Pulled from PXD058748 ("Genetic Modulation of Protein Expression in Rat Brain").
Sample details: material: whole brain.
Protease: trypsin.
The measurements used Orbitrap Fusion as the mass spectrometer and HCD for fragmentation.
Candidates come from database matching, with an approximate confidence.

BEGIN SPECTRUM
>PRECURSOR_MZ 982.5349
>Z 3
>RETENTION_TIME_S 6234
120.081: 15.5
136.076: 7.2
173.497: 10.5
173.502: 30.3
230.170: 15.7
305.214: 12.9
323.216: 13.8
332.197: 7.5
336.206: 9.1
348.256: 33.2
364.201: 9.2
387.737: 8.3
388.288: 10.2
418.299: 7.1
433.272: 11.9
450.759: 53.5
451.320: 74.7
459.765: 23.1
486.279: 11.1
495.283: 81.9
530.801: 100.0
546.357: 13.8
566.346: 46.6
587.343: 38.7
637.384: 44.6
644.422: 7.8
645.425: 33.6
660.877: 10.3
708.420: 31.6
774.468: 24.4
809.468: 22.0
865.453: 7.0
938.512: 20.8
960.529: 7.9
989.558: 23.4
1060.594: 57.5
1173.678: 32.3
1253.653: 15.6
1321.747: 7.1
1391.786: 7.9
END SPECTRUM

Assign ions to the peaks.
y1 = 451.320; b8 = 1060.594; y2 = 566.346; y3 = 637.384; b3 = 645.425; b9 = 1173.678; y4 = 708.420; b4 = 774.468; b7 = 989.558; y5 = 809.468; y6 = 938.512; y9 = 1253.653; imm F = 120.081; b2 = 546.357; whole tag = 305.214; b1 = 433.272; b11 = 1391.786; AIF internal = 332.197

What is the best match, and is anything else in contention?
(+304.21)-QLVESGAAIFASTISDIETAADK(+304.21) (99%)

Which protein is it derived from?
Protein phosphatase 1, regulatory subunit 13B (Ppp1r13b, A0ABK0LM46), residues 1067 to 1089.